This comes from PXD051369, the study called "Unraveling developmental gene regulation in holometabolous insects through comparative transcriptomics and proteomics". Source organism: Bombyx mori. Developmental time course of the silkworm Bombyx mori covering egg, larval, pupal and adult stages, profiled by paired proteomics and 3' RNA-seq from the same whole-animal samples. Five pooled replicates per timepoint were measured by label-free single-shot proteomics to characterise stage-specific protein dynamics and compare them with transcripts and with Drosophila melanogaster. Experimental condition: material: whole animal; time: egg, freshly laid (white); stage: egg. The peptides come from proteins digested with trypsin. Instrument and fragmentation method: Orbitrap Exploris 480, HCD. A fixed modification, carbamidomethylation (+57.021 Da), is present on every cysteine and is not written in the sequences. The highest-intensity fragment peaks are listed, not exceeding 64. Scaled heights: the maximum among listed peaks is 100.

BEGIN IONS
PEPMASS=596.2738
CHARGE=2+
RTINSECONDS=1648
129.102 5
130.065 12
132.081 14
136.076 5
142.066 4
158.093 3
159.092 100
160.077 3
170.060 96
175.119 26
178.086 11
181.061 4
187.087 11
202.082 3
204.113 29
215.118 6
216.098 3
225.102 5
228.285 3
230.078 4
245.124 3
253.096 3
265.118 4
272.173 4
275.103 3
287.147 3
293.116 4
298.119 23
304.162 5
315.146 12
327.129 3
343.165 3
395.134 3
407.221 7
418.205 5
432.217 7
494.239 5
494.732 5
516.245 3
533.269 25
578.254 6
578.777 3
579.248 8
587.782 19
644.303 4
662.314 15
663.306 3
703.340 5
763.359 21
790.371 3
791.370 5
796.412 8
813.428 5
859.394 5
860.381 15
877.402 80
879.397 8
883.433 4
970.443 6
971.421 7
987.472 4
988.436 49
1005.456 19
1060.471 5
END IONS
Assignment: WQNTETQER [confident]
Chemical formula: C49H74N16O19
Calculated mass: 1190.5316 Da
Precursor mass error: +1.2 ppm
Matched intensity: 53%
Cleavages seen: 8 of 8
Stretches of unproven order: none
Ions assigned:
y1	175.119
y2	304.162
y3	432.217
y4	533.269
y5	662.314
y6	763.359
y7	877.402
y8	1005.456
b2	315.146
y1-NH3	158.093
y4-NH3	516.245
y5-H2O	644.303
y7-H2O	859.394
y7-NH3	860.381
y8-NH3	988.436
b2-NH3	298.119
a2	287.147
internal NT	216.098
immonium W	159.092